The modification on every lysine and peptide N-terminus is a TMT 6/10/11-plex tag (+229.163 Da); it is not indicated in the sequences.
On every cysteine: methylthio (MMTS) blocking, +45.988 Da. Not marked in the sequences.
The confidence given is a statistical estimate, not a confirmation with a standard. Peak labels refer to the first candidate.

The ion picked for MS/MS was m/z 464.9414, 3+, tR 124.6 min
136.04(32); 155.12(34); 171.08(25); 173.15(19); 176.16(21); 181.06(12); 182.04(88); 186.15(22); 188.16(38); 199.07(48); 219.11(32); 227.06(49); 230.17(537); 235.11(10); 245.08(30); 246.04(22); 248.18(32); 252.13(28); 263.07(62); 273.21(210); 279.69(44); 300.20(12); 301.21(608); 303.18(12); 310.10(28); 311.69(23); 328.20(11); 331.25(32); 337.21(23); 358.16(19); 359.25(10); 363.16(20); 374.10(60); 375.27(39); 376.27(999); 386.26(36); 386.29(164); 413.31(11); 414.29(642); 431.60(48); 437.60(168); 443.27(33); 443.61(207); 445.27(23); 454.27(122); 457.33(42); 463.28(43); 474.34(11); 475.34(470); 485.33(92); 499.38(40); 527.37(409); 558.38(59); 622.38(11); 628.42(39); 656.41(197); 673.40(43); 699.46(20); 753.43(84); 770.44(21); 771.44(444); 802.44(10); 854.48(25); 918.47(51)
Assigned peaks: y1 376.27, y2 475.34, y3 622.38, y3++ 311.69, b1 301.21, b2 414.29, b3 527.37, b4 656.41, b5 771.44, b6 918.47, y1-NH3 359.25, y2-H2O 457.33, y3-CH4SO 558.38, y3-CH4SO++ 279.69, y3-NH3++ 303.18, y5-CH4SO 802.44, b5-H2O 753.43, b6-CH4SO 854.48, a1 273.21, a2 386.29, a3 499.38, a4 628.42, precursor-CH4SO+++ 443.61, int(ED-H2O) 227.06, int(ED) 245.08, int(DM[+15.9949]) 263.07, int(LED) 358.16, whole tag 230.17
Shortlist:
1) AILEDM[+15.9949]VK, 0.99
Modifications: oxidation on M6
Theoretical neutral mass: 1391.8100 Da
Precursor mass error: -5.5 ppm
Explained intensity: 80%
Bond coverage: 7 of 7
Organism: Rattus norvegicus
Neutral mass: 1391.802 Da
Residues whose order the peaks leave open: none

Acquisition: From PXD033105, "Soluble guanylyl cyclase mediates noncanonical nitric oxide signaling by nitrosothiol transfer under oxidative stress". The study's record names Mus musculus and Rattus norvegicus. Proteolysis was carried out with trypsin. Note that the instrument was Q Exactive HF.